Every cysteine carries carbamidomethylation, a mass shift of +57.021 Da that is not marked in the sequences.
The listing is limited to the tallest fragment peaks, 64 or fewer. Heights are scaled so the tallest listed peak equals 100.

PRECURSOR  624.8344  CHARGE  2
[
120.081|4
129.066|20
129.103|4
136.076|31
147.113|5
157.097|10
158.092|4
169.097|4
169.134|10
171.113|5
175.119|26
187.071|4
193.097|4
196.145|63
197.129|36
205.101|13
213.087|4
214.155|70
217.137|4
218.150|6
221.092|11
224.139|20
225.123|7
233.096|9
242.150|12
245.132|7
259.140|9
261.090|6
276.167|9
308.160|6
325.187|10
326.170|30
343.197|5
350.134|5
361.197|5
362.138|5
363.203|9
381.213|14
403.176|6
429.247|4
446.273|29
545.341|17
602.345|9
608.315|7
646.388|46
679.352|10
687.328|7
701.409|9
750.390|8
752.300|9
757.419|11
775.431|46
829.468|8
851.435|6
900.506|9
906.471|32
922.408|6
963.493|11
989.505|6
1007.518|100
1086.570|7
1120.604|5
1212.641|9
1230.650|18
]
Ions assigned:
* 175.119 = y1 +R
* 276.167 = y2 +T
* 446.273 = y4 +GL
* 545.341 = y5 +V
* 646.388 = y6 +T
* 775.431 = y7 +E
* 906.471 = y8 +M
* 1007.518 = y9 +T
* 1120.604 = y10 +I
* 242.150 = b2 +QI
* 343.197 = b3 +T
* 158.092 = y1-NH3
* 259.140 = y2-NH3
* 429.247 = y4-NH3
* 757.419 = y7-H2O
* 989.505 = y9-H2O
* 224.139 = b2-H2O
* 225.123 = b2-NH3
* 325.187 = b3-H2O
* 326.170 = b3-NH3
* 214.155 = a2
* 129.103 = int VG-CO
* 157.097 = int VG
* 171.113 = int GL
* 205.101 = int TM-CO
* 233.096 = int TM
* 261.090 = int ME
* 362.138 = int TME
Interpretation: QITMETVGLTR - 0.99
Molecular formula: C52H93N15O18S; Theoretical neutral mass: 1247.6544 Da; Error: -0.1 ppm; Precursor neutral mass: 1247.654 Da

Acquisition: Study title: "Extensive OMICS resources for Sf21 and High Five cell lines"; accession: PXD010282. The study covers Spodoptera frugiperda and Trichoplusia ni. Sample conditions: strain: Sf21; material: cells; extract: tryptic peptides, high pH reversed-phase prefractionated; method: MaxQuant Andromeda peak list, HCD FTMS. Digested with trypsin. Fragment peaks have been charge-reduced to 1+ wherever their charge could be determined.